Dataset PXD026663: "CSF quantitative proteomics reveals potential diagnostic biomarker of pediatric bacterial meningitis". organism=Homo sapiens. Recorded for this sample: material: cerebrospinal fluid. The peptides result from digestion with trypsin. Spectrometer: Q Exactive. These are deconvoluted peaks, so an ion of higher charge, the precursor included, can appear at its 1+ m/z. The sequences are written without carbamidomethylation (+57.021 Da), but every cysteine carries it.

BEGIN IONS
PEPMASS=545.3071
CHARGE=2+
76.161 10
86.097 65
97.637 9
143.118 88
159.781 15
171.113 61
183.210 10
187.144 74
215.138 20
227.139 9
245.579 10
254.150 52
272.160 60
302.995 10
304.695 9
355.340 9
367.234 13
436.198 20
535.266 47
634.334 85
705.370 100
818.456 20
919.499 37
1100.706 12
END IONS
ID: GITLAVVTCR
Conf.: high, 99%
Modifications: only the fixed ones
Elemental formula: C46H84N14O14S
Calculated monoisotopic mass: 1088.6012 Da
Precursor error: -1.4 ppm
Intensity explained: 88%
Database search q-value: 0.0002
Precursor neutral mass: 1088.600 Da
Annotation: 86.097 immonium L/I; 143.118 a2+; 171.113 b2+; 187.144 internal-IT-CO; 215.138 internal-IT; 254.150 b3-H2O+; 272.160 b3+; 367.234 b4-H2O+; 436.198 y3+; 535.266 y4+; 634.334 y5+; 705.370 y6+; 818.456 y7+; 919.499 y8+